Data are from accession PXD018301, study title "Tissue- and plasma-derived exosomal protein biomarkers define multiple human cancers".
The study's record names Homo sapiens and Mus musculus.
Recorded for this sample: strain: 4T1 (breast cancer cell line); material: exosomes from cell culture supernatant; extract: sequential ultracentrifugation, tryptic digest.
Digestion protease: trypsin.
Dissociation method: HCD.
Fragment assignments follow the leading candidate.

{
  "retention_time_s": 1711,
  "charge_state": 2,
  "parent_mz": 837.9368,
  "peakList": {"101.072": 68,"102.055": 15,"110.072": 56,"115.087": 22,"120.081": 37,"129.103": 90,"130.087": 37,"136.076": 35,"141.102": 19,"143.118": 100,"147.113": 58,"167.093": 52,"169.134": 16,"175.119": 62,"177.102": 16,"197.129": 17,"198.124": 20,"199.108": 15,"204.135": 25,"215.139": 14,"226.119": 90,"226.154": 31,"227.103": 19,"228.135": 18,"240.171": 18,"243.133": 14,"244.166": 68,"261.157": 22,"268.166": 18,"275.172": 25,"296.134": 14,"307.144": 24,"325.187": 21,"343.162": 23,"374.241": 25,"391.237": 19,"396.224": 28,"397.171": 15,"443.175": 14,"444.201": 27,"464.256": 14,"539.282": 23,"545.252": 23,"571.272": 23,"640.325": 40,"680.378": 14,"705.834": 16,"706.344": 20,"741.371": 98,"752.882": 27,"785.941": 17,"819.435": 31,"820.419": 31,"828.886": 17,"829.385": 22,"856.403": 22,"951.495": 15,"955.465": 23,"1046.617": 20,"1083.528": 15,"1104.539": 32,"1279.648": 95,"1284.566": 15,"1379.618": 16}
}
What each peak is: 143.118 = a1, 741.371 = y6, 1279.648 = y11, 129.103 = y1-H2O, 101.072 = Q immonium, 147.113 = y1, 110.072 = H immonium, 640.325 = y11²⁺, 130.087 = y1-NH3, 396.224 = b3, 444.201 = y3, 752.882 = y13²⁺, 307.144 = y2, 343.162 = int. QVD, 539.282 = int. PVQVD, 545.252 = y4, 955.465 = y8, 856.403 = y7, 325.187 = int. QPV, 240.171 = a2, 268.166 = b2, 1083.528 = y9
Leading candidate: [Carbamidomethyl]-LPQPVQVDPVTHC[Carbamidomethyl]K
Probability: 0.90
PTMs: carbamidomethylation on the N-terminus and carbamidomethylation on C13
Molecular formula: C73H119N21O22S
Monoisotopic mass: 1673.8559 Da
Mass error: +1.9 ppm
Share of listed intensity explained: 47%
Cleavages seen: 11 of 13
Protein match: Integrin beta-1 (Itgb1, P09055)
Measured neutral mass: 1673.859 Da
Residues the ladder does not order: P4-V5, P9-V10